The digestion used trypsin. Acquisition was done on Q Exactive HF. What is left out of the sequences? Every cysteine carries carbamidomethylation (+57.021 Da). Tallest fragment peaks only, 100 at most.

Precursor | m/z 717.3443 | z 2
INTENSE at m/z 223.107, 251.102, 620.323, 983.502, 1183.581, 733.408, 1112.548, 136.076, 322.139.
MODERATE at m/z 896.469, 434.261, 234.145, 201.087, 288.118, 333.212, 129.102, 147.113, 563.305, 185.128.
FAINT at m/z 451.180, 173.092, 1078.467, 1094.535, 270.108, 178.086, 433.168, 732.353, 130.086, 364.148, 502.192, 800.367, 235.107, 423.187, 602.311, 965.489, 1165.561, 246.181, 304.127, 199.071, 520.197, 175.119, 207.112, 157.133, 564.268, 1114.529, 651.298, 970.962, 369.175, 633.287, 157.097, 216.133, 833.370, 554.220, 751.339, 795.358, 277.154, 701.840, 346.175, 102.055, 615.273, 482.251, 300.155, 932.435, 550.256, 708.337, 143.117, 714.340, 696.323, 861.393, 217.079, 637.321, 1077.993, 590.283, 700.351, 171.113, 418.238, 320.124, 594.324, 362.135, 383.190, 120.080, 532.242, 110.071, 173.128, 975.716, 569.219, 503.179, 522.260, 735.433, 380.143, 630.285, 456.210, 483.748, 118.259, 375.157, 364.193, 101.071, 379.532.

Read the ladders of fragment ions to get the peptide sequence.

Precursor m/z 717.3443 at 2+ works out to 1432.674 Da neutral mass.

y series, read from the C-terminus, starting from water plus a proton (19.018):
y1 147.113: +128.095 = K
y2 234.145: +87.032 = S
y3 333.212: +99.067 = V
y4 434.261: +101.049 = T
y5 563.305: +129.044 = E
y6 620.323: +57.018 = G
y7 733.408: +113.085 = L/I
y8 896.469: +163.061 = Y
y9 983.502: +87.033 = S
y10 1112.548: +129.046 = E
y11 1183.581: +71.033 = A
Taking the last y ion from MH+ leaves 250.10 = tentatively S + Y, order unknown

We read the b series from the N-terminus, starting from a proton (1.007):
b2 251.102: +250.095 = tentatively S + Y, order unknown
b3 322.139: +71.037 = A
b4 451.180: +129.041 = E

These steps get as far as [250.095 Da]AESYLGETVSK, leaving the gaps open. Read L as L or I.

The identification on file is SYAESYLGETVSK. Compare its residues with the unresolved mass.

- SY: calculated 250.095, observed 250.095
The peptide's calculated mass is 1432.672 Da.

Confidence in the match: high
Fragment annotation: {"223.107": "a2+", "251.102": "b2+", "620.323": "y6+", "983.502": "y9+", "1183.581": "y11+", "733.408": "y7+", "1112.548": "y10+", "136.076": "Imm-Y", "322.139": "b3+", "896.469": "y8+", "434.261": "y4+", "234.145": "y2+", "201.087": "AE internal", "288.118": "AES internal", "333.212": "y3+", "129.102": "y1-H2O+", "147.113": "y1+", "563.305": "y5+", "451.180": "b4+", "173.092": "AE-CO internal", "1094.535": "y10-H2O+", "270.108": "AES-H2O internal", "433.168": "b4-H2O+", "130.086": "y1-NH3+", "364.148": "YAE internal", "235.107": "YA internal", "423.187": "a4+", "602.311": "y6-H2O+", "965.489": "y9-H2O+", "1165.561": "y11-H2O+", "304.127": "b3-H2O+", "199.071": "ES-H2O internal", "207.112": "YA-CO internal", "216.133": "y2-H2O+", "277.154": "YL internal", "102.055": "Imm-E", "300.155": "LGE internal", "708.337": "parent-H2O++", "143.117": "LG-CO internal", "217.079": "ES internal", "171.113": "LG internal", "362.135": "ESY-H2O internal", "380.143": "ESY internal"}